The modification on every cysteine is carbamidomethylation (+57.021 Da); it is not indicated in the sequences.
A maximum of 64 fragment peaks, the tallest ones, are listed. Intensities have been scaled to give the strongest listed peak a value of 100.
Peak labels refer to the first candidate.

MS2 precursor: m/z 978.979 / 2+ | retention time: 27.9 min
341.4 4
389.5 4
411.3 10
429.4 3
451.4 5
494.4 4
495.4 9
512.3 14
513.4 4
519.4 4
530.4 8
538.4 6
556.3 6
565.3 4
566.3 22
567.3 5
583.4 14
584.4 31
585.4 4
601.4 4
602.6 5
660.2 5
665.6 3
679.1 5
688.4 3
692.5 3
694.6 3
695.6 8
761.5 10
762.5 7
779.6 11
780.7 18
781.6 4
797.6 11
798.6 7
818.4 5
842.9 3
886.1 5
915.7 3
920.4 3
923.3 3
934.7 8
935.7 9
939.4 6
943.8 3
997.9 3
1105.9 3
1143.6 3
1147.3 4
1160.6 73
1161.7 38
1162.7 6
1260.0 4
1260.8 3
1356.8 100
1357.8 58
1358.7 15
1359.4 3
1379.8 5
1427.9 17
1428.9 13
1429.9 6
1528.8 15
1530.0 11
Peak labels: 934.7 y8 | 1160.6 y10 +PE | 1356.8 y12 +PV | 679.1 y12^2+ | 1427.9 y13 +A | 1528.8 y14 +T | 429.4 b5 | 530.4 b6 +T | 601.4 b7 +A | 797.6 b9 +PV | 1379.8 b14 | 818.4 y7-17 | 1143.6 y10-17 | 341.4 b4-17 | 411.3 b5-18 | 512.3 b6-18 | 583.4 b7-18 | 584.4 b7-17 | 779.6 b9-18 | 780.7 b9-17 | 585.4 b7-17 iso1 | 781.6 b9-17 iso1 | 798.6 b9 iso1 | 1161.7 y10 iso1 | 1357.8 y12 iso1 | 1428.9 y13 iso1 | 1530.0 y14 iso1
Match: AANTATAPVPEVQEQESSK
Conf.: 0.90
Elemental formula: C81H133N23O33
Calculated mass: 1955.9436 Da
Explained intensity: 70%
Backbone bonds with an ion: 6 of 18
From protein: RNA-binding protein SRO9 (SRO9, P25567)
Location: 7-25
Species: Saccharomyces cerevisiae
Termini: one end was not made by the enzyme

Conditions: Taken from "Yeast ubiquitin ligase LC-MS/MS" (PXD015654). In terms of species, the sample is from Saccharomyces cerevisiae. The sample: material: cells; medium: synthetic complete medium (SILAC light/heavy); time: early logarithmic phase. enzyme=trypsin. Precursors were fragmented using CID; instrument: LTQ Orbitrap Velos. The fragment scans are low resolution (about ±0.5 m/z).